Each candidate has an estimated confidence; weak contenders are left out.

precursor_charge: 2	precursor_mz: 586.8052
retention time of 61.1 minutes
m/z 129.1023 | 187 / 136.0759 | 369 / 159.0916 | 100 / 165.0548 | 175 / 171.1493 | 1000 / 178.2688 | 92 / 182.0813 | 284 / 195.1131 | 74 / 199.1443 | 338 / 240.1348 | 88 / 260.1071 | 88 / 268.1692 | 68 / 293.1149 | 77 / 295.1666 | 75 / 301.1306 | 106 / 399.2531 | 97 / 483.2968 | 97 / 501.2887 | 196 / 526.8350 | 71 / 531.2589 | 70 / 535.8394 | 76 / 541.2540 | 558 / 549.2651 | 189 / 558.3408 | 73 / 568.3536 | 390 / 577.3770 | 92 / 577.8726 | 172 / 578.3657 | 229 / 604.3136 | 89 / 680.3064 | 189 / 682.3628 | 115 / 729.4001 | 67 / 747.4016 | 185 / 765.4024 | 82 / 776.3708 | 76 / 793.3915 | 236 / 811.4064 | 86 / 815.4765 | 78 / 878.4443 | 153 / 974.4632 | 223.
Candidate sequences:
  VVYEKQMLY (99%)
Mods: none
Chemical formula: C55H85N11O15S
Theoretical neutral mass: 1171.5947 Da
Error: +1.0 ppm
Matched intensity: 53%
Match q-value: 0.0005
Residues the ladder does not order: K5-Q6
Peak identities:
  136.0759 Imm-Y
  171.1493 a2
  182.0813 y1
  199.1443 b2
  260.1071 internal QM
  293.1149 internal YE
  295.1666 y2
  501.2887 internal KQML
  549.2651 internal YEKQ
  682.3628 y5
  729.4001 b6-H2O
  747.4016 b6
  793.3915 y6-H2O
  811.4064 y6
  878.4443 b7
  974.4632 y7

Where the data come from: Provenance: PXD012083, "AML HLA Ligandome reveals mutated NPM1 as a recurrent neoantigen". Organism(s): Homo sapiens. A protease was not used on the sample before the peptides were measured. Which fragmentation method? HCD.